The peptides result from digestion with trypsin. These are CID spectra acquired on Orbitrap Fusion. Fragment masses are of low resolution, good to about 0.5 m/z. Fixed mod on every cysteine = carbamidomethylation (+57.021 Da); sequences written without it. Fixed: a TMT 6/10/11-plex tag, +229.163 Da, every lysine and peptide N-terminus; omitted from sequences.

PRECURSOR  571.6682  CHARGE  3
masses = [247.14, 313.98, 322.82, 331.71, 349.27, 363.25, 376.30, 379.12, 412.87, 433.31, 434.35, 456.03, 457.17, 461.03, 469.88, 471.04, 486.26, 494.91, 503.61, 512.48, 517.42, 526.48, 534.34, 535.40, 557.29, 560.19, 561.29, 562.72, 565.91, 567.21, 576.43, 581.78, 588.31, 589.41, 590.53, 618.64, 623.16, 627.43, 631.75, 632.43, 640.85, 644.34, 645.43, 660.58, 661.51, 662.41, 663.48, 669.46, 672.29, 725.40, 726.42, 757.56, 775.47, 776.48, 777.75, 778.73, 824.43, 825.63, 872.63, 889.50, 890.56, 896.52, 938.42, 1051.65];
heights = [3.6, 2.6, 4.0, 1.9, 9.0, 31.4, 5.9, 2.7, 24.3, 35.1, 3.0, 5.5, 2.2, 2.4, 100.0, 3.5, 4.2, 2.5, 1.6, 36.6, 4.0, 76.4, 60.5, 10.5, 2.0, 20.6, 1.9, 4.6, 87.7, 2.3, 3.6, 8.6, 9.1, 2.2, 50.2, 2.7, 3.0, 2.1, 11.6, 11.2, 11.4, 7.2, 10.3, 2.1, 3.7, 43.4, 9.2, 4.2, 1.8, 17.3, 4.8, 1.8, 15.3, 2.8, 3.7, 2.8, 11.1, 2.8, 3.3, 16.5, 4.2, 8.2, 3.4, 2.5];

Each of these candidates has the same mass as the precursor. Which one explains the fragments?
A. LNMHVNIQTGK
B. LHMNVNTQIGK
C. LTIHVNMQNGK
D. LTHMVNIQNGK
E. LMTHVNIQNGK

Select A (LNMHVNIQTGK).

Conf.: 99%
Ions assigned:
376.30,y1
433.31,y2
534.34,y3
662.41,y4
775.47,y5
889.50,y6
494.91,y7 2+
588.31,b3
725.40,b4
363.25,b4 2+
824.43,b5
412.87,b5 2+
938.42,b6
469.88,b6 2+
1051.65,b7
526.48,b7 2+
590.53,b8 2+
640.85,b9 2+
669.46,b10 2+
644.34,y4-H2O
645.43,y4-NH3
631.75,b9-H2O 2+
581.78,b8-NH3 2+ or b8-H2O 2+
565.91,precursor-H2O 3+
434.35,y2 iso1
535.40,y3 iso1
589.41,b3 iso1
663.48,y4 iso1
726.42,b4 iso1
776.48,y5 iso1
890.56,y6 iso1